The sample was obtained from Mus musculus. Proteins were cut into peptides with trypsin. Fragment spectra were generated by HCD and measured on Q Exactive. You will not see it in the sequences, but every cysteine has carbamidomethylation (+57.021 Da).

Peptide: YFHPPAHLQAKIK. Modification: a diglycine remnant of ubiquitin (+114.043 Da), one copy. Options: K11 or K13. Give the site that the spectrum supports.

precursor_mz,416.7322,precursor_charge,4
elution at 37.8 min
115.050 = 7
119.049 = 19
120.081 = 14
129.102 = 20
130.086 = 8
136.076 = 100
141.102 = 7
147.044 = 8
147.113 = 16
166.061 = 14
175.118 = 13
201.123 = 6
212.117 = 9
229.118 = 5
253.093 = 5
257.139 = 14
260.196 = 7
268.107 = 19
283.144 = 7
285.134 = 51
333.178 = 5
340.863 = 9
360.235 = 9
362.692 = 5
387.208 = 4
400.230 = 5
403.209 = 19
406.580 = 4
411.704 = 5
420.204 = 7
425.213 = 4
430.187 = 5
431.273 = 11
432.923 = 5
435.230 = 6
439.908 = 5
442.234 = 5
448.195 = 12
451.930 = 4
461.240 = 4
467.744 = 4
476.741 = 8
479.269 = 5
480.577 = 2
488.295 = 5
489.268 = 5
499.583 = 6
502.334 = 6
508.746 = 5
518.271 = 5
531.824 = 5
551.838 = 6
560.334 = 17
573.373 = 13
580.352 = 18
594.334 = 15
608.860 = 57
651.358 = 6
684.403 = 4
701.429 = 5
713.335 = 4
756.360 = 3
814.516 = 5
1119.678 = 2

The signal assigned to y1 at 147.113 and y2 at 260.196 is compatible with K11 and not with K13. The site is K11: YFHPPAHLQAK[GG]IK.

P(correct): 0.99
Assigned peaks:
136.076	immonium Y
608.860	y10^2+
285.134	internal FH
129.102	y1-H2O
403.209	internal HPPA
560.334	y9^2+
147.113	y1
257.139	internal FH-CO
120.081	immonium F
573.373	y4
448.195	b3
130.086	y1-NH3
260.196	y2
420.204	a3
283.144	a2
502.334	y3
814.516	y6
430.187	b3-H2O
701.429	y5
451.930	y11^3+
684.403	y5-NH3
713.335	b6